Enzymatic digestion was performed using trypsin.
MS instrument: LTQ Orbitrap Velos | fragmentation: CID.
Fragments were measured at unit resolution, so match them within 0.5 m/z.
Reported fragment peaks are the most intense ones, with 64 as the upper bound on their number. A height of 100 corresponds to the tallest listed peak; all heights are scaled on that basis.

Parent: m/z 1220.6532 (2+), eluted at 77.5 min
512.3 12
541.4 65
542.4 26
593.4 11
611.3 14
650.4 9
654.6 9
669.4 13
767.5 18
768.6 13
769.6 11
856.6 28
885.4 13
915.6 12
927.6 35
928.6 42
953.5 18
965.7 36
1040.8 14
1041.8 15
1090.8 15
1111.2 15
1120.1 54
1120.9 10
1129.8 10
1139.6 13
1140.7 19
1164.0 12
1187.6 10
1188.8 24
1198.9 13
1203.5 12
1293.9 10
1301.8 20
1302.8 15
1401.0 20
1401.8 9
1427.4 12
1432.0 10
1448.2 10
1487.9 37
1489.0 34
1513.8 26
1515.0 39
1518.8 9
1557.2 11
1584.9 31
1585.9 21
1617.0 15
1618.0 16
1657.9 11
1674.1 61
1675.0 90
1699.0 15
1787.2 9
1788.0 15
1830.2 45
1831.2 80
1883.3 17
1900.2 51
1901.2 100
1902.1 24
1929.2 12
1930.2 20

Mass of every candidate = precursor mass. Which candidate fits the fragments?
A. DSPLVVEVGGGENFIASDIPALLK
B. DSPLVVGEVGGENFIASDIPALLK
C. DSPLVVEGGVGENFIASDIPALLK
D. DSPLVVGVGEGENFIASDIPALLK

Answer: D
The b and y ions that match come to 22 for A, 22 for B, 22 for C and 25 for D.

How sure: 99%
Peak labels:
- 541.4: y5
- 1674.1: y16
- 1120.1: y22^2
- 1900.2: b19
- 1830.2: y18
- 1487.9: y14
- 927.6: y9
- 1489.0: y14 iso1
- 1584.9: b16
- 856.6: y8
- 1513.8: b15
- 542.4: y5 iso1
- 1585.9: b16 iso1
- 1301.8: y12
- 953.5: b10
- 767.5: b8
- 1618.0: y15 iso1
- 1617.0: y15
- 1302.8: y12 iso1
- 1040.8: y10
- 611.3: b6
- 1139.6: b12
- 915.6: y18^2
- 1929.2: y19
- 512.3: b5
- 593.4: b6-H2O
- 1187.6: y11
- 650.4: b7-H2O
- 1787.2: b18
- 654.6: y6